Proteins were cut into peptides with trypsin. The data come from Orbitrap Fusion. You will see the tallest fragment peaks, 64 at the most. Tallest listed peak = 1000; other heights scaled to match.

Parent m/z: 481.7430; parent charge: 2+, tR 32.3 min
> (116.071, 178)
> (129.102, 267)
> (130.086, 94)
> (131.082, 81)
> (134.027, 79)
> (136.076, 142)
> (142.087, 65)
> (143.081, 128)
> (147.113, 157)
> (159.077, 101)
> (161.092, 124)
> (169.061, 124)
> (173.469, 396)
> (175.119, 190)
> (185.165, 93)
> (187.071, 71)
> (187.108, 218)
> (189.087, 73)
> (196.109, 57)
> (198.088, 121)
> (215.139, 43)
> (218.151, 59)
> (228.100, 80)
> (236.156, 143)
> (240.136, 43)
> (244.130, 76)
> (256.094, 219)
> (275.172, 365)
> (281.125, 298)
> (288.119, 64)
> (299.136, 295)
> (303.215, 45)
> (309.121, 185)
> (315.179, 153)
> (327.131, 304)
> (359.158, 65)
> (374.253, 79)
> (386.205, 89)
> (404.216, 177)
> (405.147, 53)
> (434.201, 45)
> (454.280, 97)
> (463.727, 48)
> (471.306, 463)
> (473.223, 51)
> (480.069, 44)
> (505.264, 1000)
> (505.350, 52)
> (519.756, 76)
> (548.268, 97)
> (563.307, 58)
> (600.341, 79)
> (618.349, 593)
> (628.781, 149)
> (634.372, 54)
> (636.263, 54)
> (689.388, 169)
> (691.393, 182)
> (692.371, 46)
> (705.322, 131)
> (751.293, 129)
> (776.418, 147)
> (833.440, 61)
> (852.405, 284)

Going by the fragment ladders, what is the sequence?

A precursor at m/z 481.7430 with charge 2+ means a neutral mass of 961.471 Da.

In the y series, reading runs from the C-terminus and begins at water plus a proton (19.018):
y1 147.113: +128.095 = K
y2 218.151: +71.038 = A
y3 275.172: +57.021 = G
y4 404.216: +129.044 = E
y5 505.264: +101.048 = T
y6 618.349: +113.085 = L/I
y7 689.388: +71.039 = A
y8 776.418: +87.030 = S
y9 833.440: +57.022 = G
Difference between MH+ and the last y ion: 129.04 = E

The matched peptide is EGSALTEGAK, calculated mass 961.472 Da. These steps cannot tell L from I.

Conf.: near certain, 99%
Annotation: 129.102 -> y1-H2O, 130.086 -> y1-NH3, 147.113 -> y1, 159.077 -> a2, 169.061 -> b2-H2O, 187.071 -> b2, 215.139 -> internal-LT, 218.151 -> y2, 244.130 -> y5-H2O(2+), 256.094 -> b3-H2O, 275.172 -> y3, 288.119 -> internal-TEG, 327.131 -> b4-H2O, 359.158 -> internal-TEGA, 386.205 -> y4-H2O, 404.216 -> y4, 505.264 -> y5, 600.341 -> y6-H2O, 618.349 -> y6, 689.388 -> y7, 776.418 -> y8, 833.440 -> y9